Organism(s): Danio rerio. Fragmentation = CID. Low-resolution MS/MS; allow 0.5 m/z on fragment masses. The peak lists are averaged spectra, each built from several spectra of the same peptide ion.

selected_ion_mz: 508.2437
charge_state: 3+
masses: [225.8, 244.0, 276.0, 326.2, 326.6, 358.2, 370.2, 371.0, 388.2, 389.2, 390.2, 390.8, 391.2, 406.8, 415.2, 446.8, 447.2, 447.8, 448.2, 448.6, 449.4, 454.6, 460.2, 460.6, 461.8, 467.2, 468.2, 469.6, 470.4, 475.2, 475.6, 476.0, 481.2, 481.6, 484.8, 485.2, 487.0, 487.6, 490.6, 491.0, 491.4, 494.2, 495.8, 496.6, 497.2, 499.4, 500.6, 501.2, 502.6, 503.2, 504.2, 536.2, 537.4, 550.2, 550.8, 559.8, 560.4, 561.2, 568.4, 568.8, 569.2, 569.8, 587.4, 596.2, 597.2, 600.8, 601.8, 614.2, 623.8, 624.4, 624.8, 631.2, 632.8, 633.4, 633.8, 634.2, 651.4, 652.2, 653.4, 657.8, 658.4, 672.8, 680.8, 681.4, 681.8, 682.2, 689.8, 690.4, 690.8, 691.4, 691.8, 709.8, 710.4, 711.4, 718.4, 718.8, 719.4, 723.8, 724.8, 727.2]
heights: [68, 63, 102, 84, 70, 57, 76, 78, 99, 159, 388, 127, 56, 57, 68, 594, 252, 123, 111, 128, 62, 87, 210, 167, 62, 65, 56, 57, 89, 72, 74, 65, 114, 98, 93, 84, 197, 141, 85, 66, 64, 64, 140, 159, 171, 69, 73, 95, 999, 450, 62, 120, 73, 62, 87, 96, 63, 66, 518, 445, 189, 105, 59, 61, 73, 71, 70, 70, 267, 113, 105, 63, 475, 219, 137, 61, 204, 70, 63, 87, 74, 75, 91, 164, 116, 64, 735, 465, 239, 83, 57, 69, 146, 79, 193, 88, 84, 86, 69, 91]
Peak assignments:
| m/z | ion |
|---|---|
| 388.2 | b4 |
| 389.2 | y3 |
| 390.2 | y6^2+ |
| 446.8 | y7^2+ |
| 502.6 | precursor-18^3+ |
| 536.2 | y4 |
| 631.2 | b6 |
| 632.8 | y10^2+ |
| 651.4 | y5 |
| 689.8 | y11^2+ |
| 718.4 | y12^2+ |
Top candidate: SGNENELKDM(ox)ITR 0.99
Cleavages seen: 9 of 12; Order not fixed by the main ion series: N5-E6, I11-R13